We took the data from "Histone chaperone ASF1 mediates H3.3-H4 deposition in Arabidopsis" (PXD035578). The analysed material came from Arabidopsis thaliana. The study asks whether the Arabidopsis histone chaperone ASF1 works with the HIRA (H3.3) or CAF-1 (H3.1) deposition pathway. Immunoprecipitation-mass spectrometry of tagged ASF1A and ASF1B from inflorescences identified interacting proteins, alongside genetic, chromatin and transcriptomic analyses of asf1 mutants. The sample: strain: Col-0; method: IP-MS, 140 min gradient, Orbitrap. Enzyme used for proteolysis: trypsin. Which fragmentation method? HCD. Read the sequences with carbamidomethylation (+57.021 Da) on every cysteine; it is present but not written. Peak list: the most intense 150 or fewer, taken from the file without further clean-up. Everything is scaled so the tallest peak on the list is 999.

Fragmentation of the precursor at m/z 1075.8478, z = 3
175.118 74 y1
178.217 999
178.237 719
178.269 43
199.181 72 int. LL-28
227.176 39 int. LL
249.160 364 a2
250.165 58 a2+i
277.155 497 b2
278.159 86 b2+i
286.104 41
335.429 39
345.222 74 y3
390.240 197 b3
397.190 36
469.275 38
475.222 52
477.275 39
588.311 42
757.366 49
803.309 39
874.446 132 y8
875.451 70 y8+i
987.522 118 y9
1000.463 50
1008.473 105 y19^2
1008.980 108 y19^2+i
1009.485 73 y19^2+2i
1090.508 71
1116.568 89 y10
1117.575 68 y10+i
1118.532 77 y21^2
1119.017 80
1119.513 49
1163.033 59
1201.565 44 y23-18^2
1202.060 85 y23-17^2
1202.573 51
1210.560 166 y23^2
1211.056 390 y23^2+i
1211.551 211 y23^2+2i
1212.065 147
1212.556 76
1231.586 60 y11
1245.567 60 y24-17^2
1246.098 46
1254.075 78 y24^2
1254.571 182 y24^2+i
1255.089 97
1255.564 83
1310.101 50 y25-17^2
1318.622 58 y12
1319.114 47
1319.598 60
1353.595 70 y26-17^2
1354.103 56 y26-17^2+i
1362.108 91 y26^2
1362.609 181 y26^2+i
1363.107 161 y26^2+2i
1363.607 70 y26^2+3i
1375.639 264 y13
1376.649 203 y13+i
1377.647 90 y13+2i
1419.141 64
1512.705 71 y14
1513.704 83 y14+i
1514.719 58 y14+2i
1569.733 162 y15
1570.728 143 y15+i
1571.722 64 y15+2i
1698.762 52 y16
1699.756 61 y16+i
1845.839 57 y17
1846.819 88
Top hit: IYLLSESPSGYGLFEGHGSDEIGQNTEAVR
Confidence: 98%
Alternative assignments: none
Mods: none | Chemical formula: C141H213N37O50 | Calculated mass: 3224.5262 Da | Error: -1.4 ppm | Matched intensity: 64% | Bond coverage: 19 of 29 | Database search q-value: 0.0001 | Neutral mass: 3224.522 Da